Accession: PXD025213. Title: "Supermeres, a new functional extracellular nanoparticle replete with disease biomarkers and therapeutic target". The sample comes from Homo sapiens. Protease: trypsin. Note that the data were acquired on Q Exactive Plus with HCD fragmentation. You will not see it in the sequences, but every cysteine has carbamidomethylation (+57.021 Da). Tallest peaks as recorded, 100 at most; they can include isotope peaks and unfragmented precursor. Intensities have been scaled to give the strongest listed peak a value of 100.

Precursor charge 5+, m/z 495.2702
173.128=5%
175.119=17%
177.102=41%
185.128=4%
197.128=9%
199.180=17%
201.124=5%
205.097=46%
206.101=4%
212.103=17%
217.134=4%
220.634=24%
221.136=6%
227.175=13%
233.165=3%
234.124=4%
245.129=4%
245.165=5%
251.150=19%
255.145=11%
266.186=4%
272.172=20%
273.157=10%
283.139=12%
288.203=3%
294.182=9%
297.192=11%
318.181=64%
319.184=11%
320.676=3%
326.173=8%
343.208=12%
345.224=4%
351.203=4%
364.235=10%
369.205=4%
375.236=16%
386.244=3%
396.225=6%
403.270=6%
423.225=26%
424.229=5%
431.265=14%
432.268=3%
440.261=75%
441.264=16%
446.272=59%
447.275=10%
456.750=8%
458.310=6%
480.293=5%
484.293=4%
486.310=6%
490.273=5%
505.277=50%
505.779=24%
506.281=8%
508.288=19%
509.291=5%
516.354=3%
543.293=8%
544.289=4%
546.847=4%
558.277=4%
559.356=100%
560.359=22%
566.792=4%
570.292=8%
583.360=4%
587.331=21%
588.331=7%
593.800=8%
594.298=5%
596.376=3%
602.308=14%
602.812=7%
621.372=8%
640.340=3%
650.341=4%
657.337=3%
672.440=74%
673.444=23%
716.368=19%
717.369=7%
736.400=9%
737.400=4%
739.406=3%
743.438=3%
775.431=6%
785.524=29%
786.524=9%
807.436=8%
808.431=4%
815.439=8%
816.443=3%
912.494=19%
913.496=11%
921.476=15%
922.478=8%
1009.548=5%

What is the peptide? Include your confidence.
LHLSGIDANPNALFPPVEFPAPR
Est. probability: 99%
Alternatives: none in contention

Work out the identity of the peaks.
175.12	y1
217.13	b4-H2O^2+
220.63	y4^2+
221.14	y4^2+ M+1
251.15	b2
255.15	y2-NH3
272.17	y2
283.14	internal ANP
294.18	internal PPV
326.17	internal PVE
343.21	y3
364.24	b3
396.23	internal PNAL
423.23	internal PPVE
424.23	internal PPVE M+1
440.26	y4
441.26	y4 M+1
456.75	y8^2+
480.29	a5
490.27	b5-H2O
505.28	y9^2+
505.78	y9^2+ M+1
506.28	y9^2+ M+2
508.29	b5
509.29	b5 M+1
543.29	internal PNALF
558.28	b11-NH3^2+
566.79	b11^2+
570.29	y10-NH3^2+
587.33	y5
588.33	y5 M+1
593.80	b12-NH3^2+
594.30	b12-NH3^2+ M+1
602.31	b12^2+
602.81	b12^2+ M+1
621.37	b6
640.34	internal PNALFP
650.34	b13-NH3^2+
716.37	y6
717.37	y6 M+1
736.40	b7
737.40	b7 M+1
807.44	b8
815.44	y7
816.44	y7 M+1
912.49	y8
913.50	y8 M+1
921.48	b9
922.48	b9 M+1
1009.55	y9

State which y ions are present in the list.
y1, y2, y3, y4, y5, y6, y7, y8 and y9.